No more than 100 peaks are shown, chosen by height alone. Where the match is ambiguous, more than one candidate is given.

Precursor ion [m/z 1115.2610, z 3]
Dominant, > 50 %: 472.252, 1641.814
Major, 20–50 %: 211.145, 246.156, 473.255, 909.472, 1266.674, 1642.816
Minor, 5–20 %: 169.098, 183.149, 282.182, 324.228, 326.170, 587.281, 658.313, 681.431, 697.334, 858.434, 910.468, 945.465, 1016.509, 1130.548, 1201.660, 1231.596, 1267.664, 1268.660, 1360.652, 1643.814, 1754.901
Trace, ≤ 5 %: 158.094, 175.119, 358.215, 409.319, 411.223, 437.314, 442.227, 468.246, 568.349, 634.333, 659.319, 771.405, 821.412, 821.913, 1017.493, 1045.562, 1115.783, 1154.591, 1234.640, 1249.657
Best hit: LVDNPLDAAPFLPLLLPALETNASSIADPEAR
Est. probability: 0.99
Chemical formula: C151H243N37O48
Calculated monoisotopic mass: 3342.7711 Da
Intensity explained: 89%
Bonds covered: 17 of 31
From protein: ABC cassette-containing protein (THAPSDRAFT_262083, B8C1A4)
Order not shown by the fragments: L1-N4, P5-A9, P10-L12, P13-L15, P17-L19, P29-E30
Peak labels: 472.252 y4, 1641.814 y16, 1642.816 y16 13C, 1266.674 b12, 473.255 y4 13C, 909.472 b9, 211.145 PL internal, 246.156 y2, 324.228 LPL internal, 1643.814 y16 13C2, 183.149 PL-CO internal, 1231.596 y12, 1016.509 y10, 587.281 y5, 169.098 AP internal, 282.182 LPA internal, 945.465 y9, 1360.652 y13, 658.313 y6, 910.468 b9 13C, 1130.548 y11, 858.434 y8, 1754.901 y17, 326.170 PLD internal, 681.431 PFLPLL internal, 659.319 y6 13C, 1249.657 b12-NH3, 411.223 PALE internal, 437.314 LPLL internal, 821.412 y16++, 771.405 y7, 568.349 PFLPL internal, 821.913 y16++ 13C, 468.246 PLDAA internal, 358.215 PFL internal, 442.227 b4, 175.119 y1, 158.094 y1-NH3

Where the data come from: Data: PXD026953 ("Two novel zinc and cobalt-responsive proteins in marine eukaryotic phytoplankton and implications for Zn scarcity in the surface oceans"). Sample details: organism: Thalassiosira pseudonana; strain: CCMP1335; material: whole cells; treatment: cobalt added (no zinc); time: log phase; medium: EDTA-buffered trace metal seawater medium. Protein digestion was performed with trypsin. Note that the instrument was Q Exactive.